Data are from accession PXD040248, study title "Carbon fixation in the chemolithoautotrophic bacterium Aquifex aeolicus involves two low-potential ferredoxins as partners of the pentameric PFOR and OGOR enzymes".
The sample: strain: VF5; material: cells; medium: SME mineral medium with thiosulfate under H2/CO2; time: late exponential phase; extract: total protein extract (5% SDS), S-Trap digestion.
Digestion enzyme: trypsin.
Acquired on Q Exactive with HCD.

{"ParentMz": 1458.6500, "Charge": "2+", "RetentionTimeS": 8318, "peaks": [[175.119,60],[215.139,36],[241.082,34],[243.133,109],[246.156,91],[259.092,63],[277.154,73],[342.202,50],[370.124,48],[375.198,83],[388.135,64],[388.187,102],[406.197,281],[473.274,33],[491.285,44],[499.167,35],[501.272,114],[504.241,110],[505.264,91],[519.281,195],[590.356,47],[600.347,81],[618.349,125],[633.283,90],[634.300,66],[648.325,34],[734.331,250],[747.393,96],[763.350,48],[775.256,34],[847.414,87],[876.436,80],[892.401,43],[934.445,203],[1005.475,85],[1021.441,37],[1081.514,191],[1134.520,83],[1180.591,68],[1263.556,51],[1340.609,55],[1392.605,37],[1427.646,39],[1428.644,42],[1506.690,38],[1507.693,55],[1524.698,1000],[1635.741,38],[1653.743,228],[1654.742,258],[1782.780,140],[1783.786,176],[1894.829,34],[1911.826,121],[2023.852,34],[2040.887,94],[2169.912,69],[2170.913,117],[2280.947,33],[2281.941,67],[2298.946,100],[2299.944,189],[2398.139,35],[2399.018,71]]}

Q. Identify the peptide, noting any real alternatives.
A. ELYLVEEEEEEPSC[Carbamidomethyl]VFSLTEEEAR
Probability correct: 0.99
Could also be: none

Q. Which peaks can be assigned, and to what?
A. 1524.698 is y(13), 406.197 is b(3), 1654.742 is y(14) iso1, 734.331 is y(6), 1653.743 is y(14), 934.445 is y(8), 519.281 is b(4), 1081.514 is y(9), 2299.944 is y(19) iso1, 1783.786 is y(15) iso1, 1782.780 is y(15), 618.349 is b(5), 1911.826 is y(16), 2170.913 is y(18) iso1, 501.272 is b(4)-H2O, 504.241 is y(4), 243.133 is b(2), 388.187 is b(3)-H2O, 2298.946 is y(19), 747.393 is b(6), 505.264 is internal-YLVE, 246.156 is y(2), 633.283 is y(5), 847.414 is y(7), 1005.475 is b(8), 1134.520 is b(9), 375.198 is y(3), 876.436 is b(7), 277.154 is internal-LY, 2169.912 is y(18), 1180.591 is y(10), 2281.941 is y(19)-NH3, 388.135 is internal-EEE, 259.092 is internal-EE, 175.119 is y(1), 1340.609 is y(11), 1507.693 is y(13)-H2O iso1, 1263.556 is b(10), 342.202 is internal-LVE, 370.124 is internal-EEE-H2O, 590.356 is a(5), 491.285 is a(4), 1428.644 is y(12) iso1, 1427.646 is y(12), 1635.741 is y(14)-H2O, 1506.690 is y(13)-H2O, 1392.605 is b(11), 215.139 is a(2), 241.082 is internal-EE-H2O, 2023.852 is y(17)-NH3, 2280.947 is y(19)-H2O

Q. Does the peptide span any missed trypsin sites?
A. There are none.